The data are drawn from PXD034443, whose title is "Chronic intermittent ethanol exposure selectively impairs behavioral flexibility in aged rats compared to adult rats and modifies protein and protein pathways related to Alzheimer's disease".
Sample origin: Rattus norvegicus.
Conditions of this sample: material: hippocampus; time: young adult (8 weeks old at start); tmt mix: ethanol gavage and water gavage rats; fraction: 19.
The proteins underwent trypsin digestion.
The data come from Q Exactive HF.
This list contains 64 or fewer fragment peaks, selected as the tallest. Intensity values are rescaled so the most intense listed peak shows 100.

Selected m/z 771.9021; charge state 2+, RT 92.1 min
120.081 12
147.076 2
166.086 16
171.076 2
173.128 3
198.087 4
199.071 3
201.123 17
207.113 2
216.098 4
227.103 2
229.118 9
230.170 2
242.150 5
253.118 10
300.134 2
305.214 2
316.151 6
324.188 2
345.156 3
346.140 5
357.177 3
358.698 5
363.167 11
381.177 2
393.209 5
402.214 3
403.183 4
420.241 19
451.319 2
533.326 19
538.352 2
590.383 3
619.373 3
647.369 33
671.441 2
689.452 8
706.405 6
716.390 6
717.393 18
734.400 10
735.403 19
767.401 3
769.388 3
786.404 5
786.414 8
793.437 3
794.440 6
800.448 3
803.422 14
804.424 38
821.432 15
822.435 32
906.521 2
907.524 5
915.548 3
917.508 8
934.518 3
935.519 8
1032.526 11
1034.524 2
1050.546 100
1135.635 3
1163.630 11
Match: [+304.2071]-DLNSSIDLQSF - 99%
PTMs: a TMTpro tag on the N-terminus
Elemental formula: C61[13C]7H108N14[15N]2O24
Precursor error: -0.1 ppm
Matched intensity: 36%
Protein match: Ras/Rap GTPase-activating protein SynGAP (Syngap1, Q9QUH6)
Location: 762-772
Neutral mass: 1541.790 Da
Peptide ends: one end was not made by the enzyme
Order not fixed by the main ion series: D7-L8
Fragment matches: imm. F 120.081, y1+ 166.086, y2+ 253.118, tag ion 305.214, SID internal 316.151, DLQ internal 357.177, y3-H2O+ 363.167, y3+ 381.177, SSID internal 403.183, b1+ 420.241, b2+ 533.326, a3+ 619.373, b3+ 647.369, a4+ 706.405, b4-H2O+ 716.390, b4+ 734.400, a5+ 793.437, b5-H2O+ 803.422, b5+ 821.432, a6+ 906.521, b6+ 934.518, b7-NH3+ 1032.526